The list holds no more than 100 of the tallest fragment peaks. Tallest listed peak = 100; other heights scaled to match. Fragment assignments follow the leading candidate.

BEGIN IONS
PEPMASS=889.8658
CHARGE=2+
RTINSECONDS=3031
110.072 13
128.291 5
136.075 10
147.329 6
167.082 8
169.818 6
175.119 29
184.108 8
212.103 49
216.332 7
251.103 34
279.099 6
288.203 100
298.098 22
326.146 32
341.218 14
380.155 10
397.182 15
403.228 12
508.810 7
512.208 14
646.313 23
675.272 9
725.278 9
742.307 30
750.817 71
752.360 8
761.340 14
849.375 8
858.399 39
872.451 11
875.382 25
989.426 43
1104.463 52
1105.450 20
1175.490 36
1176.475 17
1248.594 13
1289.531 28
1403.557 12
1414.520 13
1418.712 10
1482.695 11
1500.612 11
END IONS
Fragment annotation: 136.075 is Y immonium | 175.119 is y1 | 184.108 is int PN-CO | 212.103 is int PN | 251.103 is a2 | 279.099 is b2 | 288.203 is y2 | 326.146 is int PNN | 397.182 is int PNNA | 403.228 is y3 | 512.208 is int PNNAD | 646.313 is y5 | 675.272 is b6 | 742.307 is y13-NH3++ | 750.817 is y13++ | 761.340 is y6 | 875.382 is y7 | 989.426 is y8 | 1175.490 is y10 | 1289.531 is y11
Suggested sequence: DYPNNADNNDNEDIR
Probability correct: 99%
Modifications: none | Precursor error: +1.7 ppm | Explained intensity: 64% | Bonds covered: 11 of 14 | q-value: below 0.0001

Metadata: The proteins underwent trypsin digestion. Fragmentation by HCD.